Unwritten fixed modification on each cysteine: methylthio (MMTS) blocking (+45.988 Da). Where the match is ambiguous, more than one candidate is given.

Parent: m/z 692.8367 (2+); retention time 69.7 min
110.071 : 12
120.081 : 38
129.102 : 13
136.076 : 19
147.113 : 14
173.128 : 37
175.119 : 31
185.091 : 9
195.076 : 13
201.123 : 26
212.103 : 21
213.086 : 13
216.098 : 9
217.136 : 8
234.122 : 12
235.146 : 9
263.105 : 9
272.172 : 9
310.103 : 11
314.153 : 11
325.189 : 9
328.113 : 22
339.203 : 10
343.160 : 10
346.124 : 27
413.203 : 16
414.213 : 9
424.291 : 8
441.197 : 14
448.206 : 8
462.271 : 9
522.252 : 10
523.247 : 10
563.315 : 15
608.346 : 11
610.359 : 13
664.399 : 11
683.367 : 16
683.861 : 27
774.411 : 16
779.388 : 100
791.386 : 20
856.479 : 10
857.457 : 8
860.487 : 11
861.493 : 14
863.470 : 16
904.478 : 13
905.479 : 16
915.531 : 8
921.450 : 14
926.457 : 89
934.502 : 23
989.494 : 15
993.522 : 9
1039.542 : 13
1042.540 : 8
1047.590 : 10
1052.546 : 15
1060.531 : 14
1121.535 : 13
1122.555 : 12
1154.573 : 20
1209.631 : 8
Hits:
* ETDLFSETSSIR [confident]
PTMs: none; Elemental formula: C58H93N15O24; Precursor mass error: +5.1 ppm; Explained intensity: 36%; Cleavages seen: 7 of 11; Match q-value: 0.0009; Measured neutral mass: 1383.659 Da
Fragment annotation: 120.08 -> F immonium, 175.12 -> y(1), 213.09 -> b(2)-H2O, 328.11 -> b(3)-H2O, 346.12 -> b(3), 441.20 -> b(4)-H2O, 462.27 -> y(4), 563.32 -> y(5), 779.39 -> y(7), 926.46 -> y(8), 1039.54 -> y(9), 1154.57 -> y(10)

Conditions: Source organism: Rattus norvegicus. The sample: strain: BXH6 recombinant inbred; material: liver; genotype: Tuft1 nonsense mutant. enzyme=trypsin. Fragmentation: HCD; instrument: Orbitrap Exploris 480.